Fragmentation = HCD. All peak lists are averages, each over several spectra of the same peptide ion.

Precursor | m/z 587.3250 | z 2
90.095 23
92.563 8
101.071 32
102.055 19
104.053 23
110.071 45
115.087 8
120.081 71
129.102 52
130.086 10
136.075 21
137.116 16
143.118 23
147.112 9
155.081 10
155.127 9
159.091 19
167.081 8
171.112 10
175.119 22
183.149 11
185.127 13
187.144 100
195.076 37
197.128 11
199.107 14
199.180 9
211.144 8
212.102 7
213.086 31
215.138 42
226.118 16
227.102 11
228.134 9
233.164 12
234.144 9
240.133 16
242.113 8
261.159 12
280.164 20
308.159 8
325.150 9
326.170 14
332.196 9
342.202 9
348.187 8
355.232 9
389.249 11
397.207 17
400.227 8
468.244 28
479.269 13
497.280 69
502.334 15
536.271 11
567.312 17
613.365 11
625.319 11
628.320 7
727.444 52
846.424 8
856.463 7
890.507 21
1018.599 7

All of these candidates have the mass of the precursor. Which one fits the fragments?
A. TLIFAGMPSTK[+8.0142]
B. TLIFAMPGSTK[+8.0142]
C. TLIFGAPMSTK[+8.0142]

TLIFAMPGSTK[+8.0142], listed as B. Match counts for b and y ions: 4 for A, 6 for B and 3 for C.

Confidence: 0.99
Identified fragments: y1 +K[+8.0142] 155.127, y4 +GST 400.227, y5 +P 497.280, y6 +M 628.320, y8 +FA 846.424, b2 +TL 215.138, y1-H2O 137.116, y5-H2O 479.269, b2-H2O 197.128, a2 187.144, int. PGS 242.113, int. IFA 332.196, immonium M 104.053, immonium F 120.081